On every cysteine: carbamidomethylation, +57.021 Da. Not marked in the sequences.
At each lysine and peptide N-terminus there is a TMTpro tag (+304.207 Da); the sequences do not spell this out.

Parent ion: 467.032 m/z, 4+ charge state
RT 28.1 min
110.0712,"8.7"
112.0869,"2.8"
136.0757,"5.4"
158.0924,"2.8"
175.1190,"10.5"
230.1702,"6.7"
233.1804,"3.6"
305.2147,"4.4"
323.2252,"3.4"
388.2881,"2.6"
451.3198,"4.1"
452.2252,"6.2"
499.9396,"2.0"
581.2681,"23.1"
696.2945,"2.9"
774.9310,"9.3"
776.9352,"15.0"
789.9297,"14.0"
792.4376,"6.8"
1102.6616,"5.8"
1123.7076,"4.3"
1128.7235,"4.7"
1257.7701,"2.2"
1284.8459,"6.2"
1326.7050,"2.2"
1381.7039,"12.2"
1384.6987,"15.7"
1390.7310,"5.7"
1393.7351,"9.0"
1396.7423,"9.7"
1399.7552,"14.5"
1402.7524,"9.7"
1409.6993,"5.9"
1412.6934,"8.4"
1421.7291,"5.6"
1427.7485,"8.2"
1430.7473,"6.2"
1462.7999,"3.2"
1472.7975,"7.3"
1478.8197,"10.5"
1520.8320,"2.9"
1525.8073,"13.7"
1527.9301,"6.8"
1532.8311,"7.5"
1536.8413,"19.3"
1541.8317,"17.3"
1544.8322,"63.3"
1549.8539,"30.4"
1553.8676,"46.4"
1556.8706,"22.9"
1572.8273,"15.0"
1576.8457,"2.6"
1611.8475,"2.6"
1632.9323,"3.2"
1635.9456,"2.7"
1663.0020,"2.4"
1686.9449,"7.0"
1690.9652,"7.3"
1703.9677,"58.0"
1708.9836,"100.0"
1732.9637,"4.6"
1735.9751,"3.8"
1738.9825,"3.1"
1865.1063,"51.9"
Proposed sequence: KKDENYR (prob. 90%)
Molecular formula: C64[13C]21H140N16[15N]6O23
Monoisotopic mass: 1864.0988 Da
Bonds covered: 5 of 6
From protein: Partitioning defective 3 homolog (Pard3, Q9Z340)
Location: 194-200
Organism: Rattus norvegicus
Ions assigned: immonium R-NH3 112.0869; immonium Y 136.0757; y1-NH3 158.0924; y1 175.1190; cleaved tag 305.2147; y3 452.2252; y4 581.2681; y5 696.2945; b3 1284.8459; b5 1527.9301; parent 1865.1063

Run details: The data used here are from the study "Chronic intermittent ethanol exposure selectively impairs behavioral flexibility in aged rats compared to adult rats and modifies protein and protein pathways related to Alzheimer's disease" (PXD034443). Organism: Rattus norvegicus. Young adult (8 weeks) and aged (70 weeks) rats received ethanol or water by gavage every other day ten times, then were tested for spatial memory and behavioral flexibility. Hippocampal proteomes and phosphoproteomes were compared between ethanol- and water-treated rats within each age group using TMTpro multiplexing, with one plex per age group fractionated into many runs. Recorded for this sample: material: hippocampus; time: young adult (8 weeks old at start); tmt mix: ethanol gavage and water gavage rats; fraction: 12. Proteolysis: trypsin. Instrument used: Q Exactive HF.